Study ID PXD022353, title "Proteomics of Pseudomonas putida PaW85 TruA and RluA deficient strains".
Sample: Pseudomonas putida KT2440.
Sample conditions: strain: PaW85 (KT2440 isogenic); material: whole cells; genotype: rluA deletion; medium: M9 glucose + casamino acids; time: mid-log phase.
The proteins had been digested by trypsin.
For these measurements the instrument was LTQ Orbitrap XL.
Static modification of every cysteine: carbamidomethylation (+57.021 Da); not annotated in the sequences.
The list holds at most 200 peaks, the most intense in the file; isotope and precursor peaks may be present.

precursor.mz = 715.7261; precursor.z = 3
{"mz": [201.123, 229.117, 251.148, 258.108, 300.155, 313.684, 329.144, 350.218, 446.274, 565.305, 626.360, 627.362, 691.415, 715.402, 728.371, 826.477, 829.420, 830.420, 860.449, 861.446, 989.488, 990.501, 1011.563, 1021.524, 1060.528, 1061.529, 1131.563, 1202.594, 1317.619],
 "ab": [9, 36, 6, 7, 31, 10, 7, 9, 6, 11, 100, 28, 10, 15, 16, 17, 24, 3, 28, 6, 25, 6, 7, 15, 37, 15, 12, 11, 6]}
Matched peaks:
251.148,b2+
313.684,y6++
350.218,b3+
626.360,y6+
627.362,y6+ M+1
691.415,b6+
826.477,y8+
1011.563,y10+
1021.524,b9+
Best candidate: LHVIEVTNDLGQSLPGSPIR (90%)
Mods: none
Molecular formula: C94H157N27O30
Monoisotopic mass: 2144.1590 Da
Precursor error: -1.2 ppm
Explained intensity: 39%
Backbone bonds with an ion: 7 of 19
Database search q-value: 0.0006
Source protein: Glycosyl transferase, group 2 family protein (PP_1792, Q88LY4)
Position in protein: 194-213
Organism: Pseudomonas putida
Residues the ladder does not order: L1-H2, I4-V6, T7-D9, G11-Q12, S13-L14, P15-R20